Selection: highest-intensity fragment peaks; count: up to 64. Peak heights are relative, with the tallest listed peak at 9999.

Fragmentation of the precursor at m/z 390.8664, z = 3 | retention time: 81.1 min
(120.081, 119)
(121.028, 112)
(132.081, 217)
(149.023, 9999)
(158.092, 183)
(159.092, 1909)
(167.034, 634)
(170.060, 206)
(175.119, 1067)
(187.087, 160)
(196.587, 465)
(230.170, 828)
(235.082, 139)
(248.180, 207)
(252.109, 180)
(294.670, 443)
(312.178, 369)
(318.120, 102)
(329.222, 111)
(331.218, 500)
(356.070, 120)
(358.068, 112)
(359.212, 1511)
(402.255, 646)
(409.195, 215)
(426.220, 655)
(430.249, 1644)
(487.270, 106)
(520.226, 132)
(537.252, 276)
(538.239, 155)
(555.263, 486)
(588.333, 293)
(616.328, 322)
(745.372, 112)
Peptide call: [+229.1629]-EAWENHR - 0.99
Mass error: -0.6 ppm
Bond coverage: 6 of 6
Protein match: Ubiquitin carboxyl-terminal hydrolase 4 (USP4, Q13107)
Residues: 434-440
Organism: Homo sapiens
Precursor neutral mass: 1169.577 Da
Order taken from the database: none
Ions assigned: y1 (175.119) | y2 (312.178) | y3 (426.220) | y4 (555.263) | b1 (359.212) | b2 (430.249) | b3 (616.328) | b4 (745.372) | y1-NH3 (158.092) | y3-NH3 (409.195) | y4-H2O (537.252) | y4-NH3 (538.239) | a1 (331.218) | a2 (402.255) | a3 (588.333) | internal-NH (252.109) | imm W (159.092) | whole tag (230.170)

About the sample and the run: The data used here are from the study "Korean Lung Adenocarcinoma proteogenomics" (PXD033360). Organism(s): Homo sapiens. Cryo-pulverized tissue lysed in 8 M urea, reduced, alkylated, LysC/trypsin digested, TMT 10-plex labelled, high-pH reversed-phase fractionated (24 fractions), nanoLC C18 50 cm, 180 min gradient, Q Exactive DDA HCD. Sample details: material: lung tissue; clinical group: never-smoker lung adenocarcinoma without EGFR or ALK alteration; extract: tryptic peptides, high-pH reversed-phase fraction, global proteome; fraction: 15. Digest: trypsin. Peptides were fragmented with HCD and the spectra were recorded on Q Exactive.